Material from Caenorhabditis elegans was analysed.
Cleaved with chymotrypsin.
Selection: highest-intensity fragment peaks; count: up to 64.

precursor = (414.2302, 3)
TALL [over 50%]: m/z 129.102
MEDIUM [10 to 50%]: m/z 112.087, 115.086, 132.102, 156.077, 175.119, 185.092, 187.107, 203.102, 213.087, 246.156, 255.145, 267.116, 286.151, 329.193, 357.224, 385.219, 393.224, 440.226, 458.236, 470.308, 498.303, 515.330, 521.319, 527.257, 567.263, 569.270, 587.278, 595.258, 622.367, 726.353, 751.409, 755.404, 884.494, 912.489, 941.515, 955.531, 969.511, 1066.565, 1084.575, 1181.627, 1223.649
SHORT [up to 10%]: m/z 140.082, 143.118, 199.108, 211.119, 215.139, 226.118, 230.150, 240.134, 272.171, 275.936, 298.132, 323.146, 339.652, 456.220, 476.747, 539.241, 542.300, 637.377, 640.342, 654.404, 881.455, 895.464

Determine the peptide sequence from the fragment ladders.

Taking the precursor at m/z 414.2302 with its charge of 3+, we get a neutral mass of 1239.669 Da.

y ladder as read from the C-terminus, with water plus a proton (19.018) as the base:
y1 175.119: +156.101 = R
y2 272.171: +97.052 = P
y3 329.193: +57.022 = G
y4 458.236: +129.043 = E
y5 587.278: +129.042 = E
y(n) 955.531: +368.253 = an open gap
y(n) 1084.575: +129.044 = E
The last y ion falls 156.10 short of MH+, which corresponds to R

Series: b; read from: N-terminus; start: a proton (1.007):
b2 286.151: +285.144 = a mass that would fit E + R, or V + W
b3 385.219: +99.068 = V
b4 498.303: +113.084 = L/I
b5 654.404: +156.101 = R
b7 912.489: +258.085 = maybe E + E
b8 969.511: +57.022 = G
b9 1066.565: +97.054 = P
From the last b ion to the whole peptide (MH+ - H2O): 156.10 = R

Result: REVLREEGPR, 1239.668 Da (calculated). Telling L from I takes more than these masses.

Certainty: almost certain, 99%
Fragment annotation: y1 (175.119); y2 (272.171); y3 (329.193); y4 (458.236); y5 (587.278); y8 (955.531); y9 (1084.575); b2 (286.151); b3 (385.219); b4 (498.303); b5 (654.404); b7 (912.489); b8 (969.511); b9 (1066.565); y2-NH3 (255.145); y4-H2O (440.226); y5-H2O (569.270); y6-NH3 (726.353); b5-NH3 (637.377); b7-NH3 (895.464); b8-NH3²⁺ (476.747); a3 (357.224); a4 (470.308); a7 (884.494); a8 (941.515); Imm-R-NH3 (112.087)